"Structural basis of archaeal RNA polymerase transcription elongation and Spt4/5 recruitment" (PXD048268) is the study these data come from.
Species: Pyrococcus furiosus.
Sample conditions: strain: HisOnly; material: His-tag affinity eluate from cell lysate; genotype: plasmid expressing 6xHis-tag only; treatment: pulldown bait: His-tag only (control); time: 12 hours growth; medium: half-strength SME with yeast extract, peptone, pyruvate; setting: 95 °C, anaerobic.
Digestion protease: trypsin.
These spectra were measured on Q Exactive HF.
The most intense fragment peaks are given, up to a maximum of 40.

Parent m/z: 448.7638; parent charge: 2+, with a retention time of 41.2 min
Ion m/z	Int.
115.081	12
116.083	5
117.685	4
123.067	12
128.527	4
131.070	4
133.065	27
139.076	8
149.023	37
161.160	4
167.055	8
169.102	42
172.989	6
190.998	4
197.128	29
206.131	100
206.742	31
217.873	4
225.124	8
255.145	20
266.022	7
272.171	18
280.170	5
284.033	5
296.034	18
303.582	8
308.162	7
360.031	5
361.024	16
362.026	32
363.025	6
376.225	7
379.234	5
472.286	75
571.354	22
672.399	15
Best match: no confident match
Observed mass: 895.513 Da